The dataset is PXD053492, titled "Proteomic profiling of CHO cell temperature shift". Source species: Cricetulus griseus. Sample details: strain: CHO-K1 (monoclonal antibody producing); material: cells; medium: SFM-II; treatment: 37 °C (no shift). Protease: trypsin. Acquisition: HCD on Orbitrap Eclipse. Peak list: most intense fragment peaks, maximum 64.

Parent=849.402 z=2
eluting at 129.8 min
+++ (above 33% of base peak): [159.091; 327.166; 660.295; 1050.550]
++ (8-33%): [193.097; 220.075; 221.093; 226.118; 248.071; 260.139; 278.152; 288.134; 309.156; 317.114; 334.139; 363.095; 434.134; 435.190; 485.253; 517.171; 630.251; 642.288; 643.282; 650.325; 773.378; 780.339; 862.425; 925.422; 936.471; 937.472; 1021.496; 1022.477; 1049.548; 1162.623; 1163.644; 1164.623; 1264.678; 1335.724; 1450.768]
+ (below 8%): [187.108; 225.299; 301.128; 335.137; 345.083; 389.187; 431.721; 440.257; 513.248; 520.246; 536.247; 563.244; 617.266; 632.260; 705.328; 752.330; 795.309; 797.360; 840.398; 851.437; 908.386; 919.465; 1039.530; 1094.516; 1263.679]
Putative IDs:
* GYIWNYGAIPQTWE, 99%
Modifications: none | Molecular formula: C82H108N18O22 | Calculated mass: 1696.7886 Da | Matched intensity: 43% | Observed mass: 1696.789 Da | Residues the ladder does not order: G1-Y2, I3-W4, N5-Y6, G7-A8, W13-E14
Peak labels:
* 660.295 = y5
* 159.091 = immonium W
* 327.166 = internal PQT
* 1021.496 = b9-NH3
* 643.282 = y5-NH3
* 334.139 = y2
* 193.097 = a2
* 642.288 = y5-H2O
* 309.156 = internal PQT-H2O
* 773.378 = y6
* 435.190 = y3
* 925.422 = b8
* 221.093 = b2
* 780.339 = b6-NH3
* 908.386 = b8-NH3
* 335.137 = internal NYG
* 840.398 = precursor-H2O++
* 563.244 = y4
* 797.360 = b6
* 617.266 = b5-NH3
* 520.246 = b4
* 513.248 = internal PQTW